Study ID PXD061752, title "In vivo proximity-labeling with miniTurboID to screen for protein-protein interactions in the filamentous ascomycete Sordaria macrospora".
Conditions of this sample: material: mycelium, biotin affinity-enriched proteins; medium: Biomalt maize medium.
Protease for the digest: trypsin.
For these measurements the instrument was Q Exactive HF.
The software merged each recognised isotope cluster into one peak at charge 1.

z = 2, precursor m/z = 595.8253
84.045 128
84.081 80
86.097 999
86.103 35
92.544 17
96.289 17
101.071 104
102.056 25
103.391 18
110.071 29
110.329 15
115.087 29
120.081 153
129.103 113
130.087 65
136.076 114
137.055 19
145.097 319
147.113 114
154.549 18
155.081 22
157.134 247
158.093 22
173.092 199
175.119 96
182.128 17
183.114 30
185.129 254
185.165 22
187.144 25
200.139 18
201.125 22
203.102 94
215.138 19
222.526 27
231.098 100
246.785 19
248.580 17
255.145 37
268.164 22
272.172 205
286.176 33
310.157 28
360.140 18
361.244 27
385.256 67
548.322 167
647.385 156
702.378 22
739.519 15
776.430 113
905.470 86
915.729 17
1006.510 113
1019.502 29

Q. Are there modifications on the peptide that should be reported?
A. No, there is none to report.

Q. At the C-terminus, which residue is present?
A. Arginine [R].

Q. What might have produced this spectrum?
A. IATEEVYIPR
Confidence: confident
Alternative assignments: -

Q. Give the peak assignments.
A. 175.119 -> y1, 272.172 -> y2, 385.256 -> y3, 548.322 -> y4, 647.385 -> y5, 776.430 -> y6, 905.470 -> y7, 185.129 -> b2, 286.176 -> b3, 158.093 -> y1-NH3, 255.145 -> y2-NH3, 268.164 -> b3-H2O, 157.134 -> a2, 145.097 -> internal AT-CO, 155.081 -> internal AT-H2O, 173.092 -> internal AT, 203.102 -> internal TE-CO, 231.098 -> internal TE, 360.140 -> internal TEE, 84.045 -> E-H2O immonium, 86.097 -> L/I immonium, 102.056 -> E immonium, 136.076 -> Y immonium